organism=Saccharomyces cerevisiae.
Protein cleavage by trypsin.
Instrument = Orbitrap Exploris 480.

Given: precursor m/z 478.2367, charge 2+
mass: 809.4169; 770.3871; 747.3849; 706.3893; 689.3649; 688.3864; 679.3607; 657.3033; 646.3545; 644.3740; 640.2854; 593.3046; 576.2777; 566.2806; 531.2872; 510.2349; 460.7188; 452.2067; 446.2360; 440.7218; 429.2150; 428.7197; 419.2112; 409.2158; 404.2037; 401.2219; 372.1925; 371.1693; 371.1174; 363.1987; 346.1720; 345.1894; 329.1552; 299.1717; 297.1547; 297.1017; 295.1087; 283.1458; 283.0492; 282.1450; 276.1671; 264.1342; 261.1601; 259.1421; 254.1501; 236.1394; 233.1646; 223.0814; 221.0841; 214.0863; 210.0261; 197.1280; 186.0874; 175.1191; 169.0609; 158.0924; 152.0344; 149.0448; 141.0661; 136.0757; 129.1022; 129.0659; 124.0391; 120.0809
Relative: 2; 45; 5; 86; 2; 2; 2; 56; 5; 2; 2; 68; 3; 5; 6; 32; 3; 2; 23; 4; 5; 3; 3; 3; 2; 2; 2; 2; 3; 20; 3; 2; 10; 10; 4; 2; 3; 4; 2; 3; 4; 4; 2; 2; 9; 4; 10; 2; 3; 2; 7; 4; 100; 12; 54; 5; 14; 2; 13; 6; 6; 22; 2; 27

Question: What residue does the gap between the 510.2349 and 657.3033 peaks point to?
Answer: The two peaks differ by 147.0684; this matches phenylalanine (F), residue mass 147.0684.

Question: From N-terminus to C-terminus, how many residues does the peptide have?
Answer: 8 amino acid residues.

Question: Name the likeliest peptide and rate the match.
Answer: GQLFM(+15.99)STR (prob. 0.99)

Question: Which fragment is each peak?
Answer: imm. F at 120.0809 | a2 at 158.0924 | b2-NH3 at 169.0609 | y1 at 175.1191 | b2 at 186.0874 | int(LF-CO) at 233.1646 | y2-NH3 at 259.1421 | int(LF) at 261.1601 | y2 at 276.1671 | b3-NH3 at 282.1450 | int(FM(+15.99)) at 295.1087 | y5-CH4SO^2 at 297.1547 | b3 at 299.1717 | y5^2 at 329.1552 | y3-H2O at 345.1894 | y3-NH3 at 346.1720 | y3 at 363.1987 | b4-NH3 at 429.2150 | y7-H2O^2 at 440.7218 | b4 at 446.2360 | y4 at 510.2349 | y5-CH4SO at 593.3046 | y5 at 657.3033 | y6-CH4SO at 706.3893 | y6 at 770.3871

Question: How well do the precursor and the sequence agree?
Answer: m/z (calc) = 478.2369; error = -0.5 ppm.

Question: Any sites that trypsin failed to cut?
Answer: No missed cleavages.

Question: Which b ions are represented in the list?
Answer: b2, b3 and b4.

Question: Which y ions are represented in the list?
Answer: y1, y2, y3, y4, y5 and y6.